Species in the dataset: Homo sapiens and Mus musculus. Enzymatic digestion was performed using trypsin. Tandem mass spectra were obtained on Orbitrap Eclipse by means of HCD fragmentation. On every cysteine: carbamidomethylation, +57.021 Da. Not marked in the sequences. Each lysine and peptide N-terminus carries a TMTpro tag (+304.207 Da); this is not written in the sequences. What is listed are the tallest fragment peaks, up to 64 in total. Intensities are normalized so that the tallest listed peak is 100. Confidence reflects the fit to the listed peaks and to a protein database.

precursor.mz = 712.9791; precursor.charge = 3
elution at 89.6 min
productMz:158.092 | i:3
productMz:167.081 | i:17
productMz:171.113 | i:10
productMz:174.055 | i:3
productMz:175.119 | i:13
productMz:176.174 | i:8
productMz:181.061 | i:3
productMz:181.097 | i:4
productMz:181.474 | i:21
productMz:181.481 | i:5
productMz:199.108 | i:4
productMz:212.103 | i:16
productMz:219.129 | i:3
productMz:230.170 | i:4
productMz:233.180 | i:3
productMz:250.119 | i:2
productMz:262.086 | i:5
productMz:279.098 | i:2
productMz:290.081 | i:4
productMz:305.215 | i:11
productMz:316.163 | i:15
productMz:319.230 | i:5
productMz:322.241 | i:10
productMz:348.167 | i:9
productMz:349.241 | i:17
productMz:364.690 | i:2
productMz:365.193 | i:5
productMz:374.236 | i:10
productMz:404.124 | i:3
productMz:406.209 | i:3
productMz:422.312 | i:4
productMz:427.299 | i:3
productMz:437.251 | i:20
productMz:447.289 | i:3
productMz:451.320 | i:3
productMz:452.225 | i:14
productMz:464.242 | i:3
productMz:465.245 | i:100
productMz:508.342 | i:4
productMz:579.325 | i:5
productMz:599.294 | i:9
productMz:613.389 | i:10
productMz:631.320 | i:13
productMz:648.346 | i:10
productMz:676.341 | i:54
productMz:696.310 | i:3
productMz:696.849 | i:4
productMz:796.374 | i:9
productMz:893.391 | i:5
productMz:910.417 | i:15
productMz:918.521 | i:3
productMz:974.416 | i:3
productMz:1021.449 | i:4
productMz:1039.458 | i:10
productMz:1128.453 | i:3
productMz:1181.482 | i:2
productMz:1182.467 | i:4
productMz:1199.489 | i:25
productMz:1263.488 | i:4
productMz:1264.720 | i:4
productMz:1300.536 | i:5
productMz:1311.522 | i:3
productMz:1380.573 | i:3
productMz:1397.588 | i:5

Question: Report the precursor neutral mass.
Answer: Neutral mass: 2135.915 Da; formula: (m/z − 1.00728) × 3.

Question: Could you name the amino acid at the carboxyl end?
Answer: Arginine [R].

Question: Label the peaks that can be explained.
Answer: y1-NH3 (158.092); int. PT-CO (171.113); y1 (175.119); int. PT-H2O (181.097); int. PT (199.108); int. PN (212.103); int. TC (262.086); int. CE (290.081); cleaved tag (305.215); y2-NH3 (348.167); y2 (365.193); int. CEN (404.124); a1 (437.251); y3 (452.225); b1 (465.245); y4 (599.294); a3 (648.346); b3 (676.341); y5-NH3 (696.310); y6-CH4SO (796.374); y7-CH4SO (910.417); y7 (974.416); y8-CH4SO (1039.458); y9-CH4SO (1199.489); y9 (1263.488); y10-CH4SO (1300.536); y11-CH4SO (1397.588)

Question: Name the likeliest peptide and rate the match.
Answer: CPNPTCENM(+15.99)NFSW(+3.99)R [90%]

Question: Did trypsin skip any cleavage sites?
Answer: Count: 0.